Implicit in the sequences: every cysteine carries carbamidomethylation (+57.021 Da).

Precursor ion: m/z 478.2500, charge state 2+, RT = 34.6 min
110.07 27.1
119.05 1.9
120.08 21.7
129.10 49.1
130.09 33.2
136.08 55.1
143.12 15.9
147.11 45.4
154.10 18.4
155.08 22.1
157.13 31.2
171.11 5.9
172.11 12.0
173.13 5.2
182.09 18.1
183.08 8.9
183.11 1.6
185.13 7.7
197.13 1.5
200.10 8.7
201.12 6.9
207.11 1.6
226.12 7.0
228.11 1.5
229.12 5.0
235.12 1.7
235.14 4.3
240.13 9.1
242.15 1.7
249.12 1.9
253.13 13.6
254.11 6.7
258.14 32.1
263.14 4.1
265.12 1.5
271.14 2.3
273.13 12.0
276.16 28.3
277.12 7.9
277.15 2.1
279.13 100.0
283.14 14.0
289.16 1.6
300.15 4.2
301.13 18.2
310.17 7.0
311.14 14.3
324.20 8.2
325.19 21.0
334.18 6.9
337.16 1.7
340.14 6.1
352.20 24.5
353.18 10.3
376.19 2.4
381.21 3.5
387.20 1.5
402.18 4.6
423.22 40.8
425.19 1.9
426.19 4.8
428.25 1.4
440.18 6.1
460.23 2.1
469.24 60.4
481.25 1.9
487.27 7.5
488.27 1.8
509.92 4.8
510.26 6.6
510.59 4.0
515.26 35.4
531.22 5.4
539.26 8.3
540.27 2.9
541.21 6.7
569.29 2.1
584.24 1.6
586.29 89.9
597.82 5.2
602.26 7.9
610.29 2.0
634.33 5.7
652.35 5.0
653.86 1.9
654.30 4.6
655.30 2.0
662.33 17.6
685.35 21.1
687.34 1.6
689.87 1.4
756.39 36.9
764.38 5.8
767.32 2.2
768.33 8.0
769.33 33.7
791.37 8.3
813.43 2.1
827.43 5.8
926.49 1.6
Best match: QAAVYFEK
Confidence in the match: 0.90
Precursor error: +4.6 ppm
Intensity explained: 61%
Source protein: Stress-induced-phosphoprotein 1 (STIP1, P31948)
Protein positions: 265-272
Organism: Homo sapiens
Measured neutral mass: 954.485 Da
Residues whose order the peaks leave open: none
Identified fragments: y1 +K (147.11); y2 +E (276.16); y3 +F (423.22); y4 +Y (586.29); y5 +V (685.35); y6 +A (756.39); y7 +A (827.43); b2 +QA (200.10); b3 +A (271.14); y1-H2O (129.10); y1-NH3 (130.09); y2-H2O (258.14); y5-H2O(2+) (334.18); b2-H2O (182.09); b2-NH3 (183.08); b3-H2O (253.13); b3-NH3 (254.11); b4-H2O (352.20); b4-NH3 (353.18); b5-H2O (515.26); b6-H2O (662.33); b7-H2O (791.37); a2 (172.11); p-H2O(2+) (469.24); AV-CO internal (143.12); AV internal (171.11); VY-CO internal (235.14); AAV internal (242.15); FE-CO internal (249.12); VY internal (263.14); FE internal (277.12); YF-CO internal (283.14); YF internal (311.14); YFE internal (440.18); AVYF internal (481.25); Imm-F (120.08); Imm-Y (136.08)

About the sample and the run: The sample was sourced from Homo sapiens. Ions fragmented via HCD.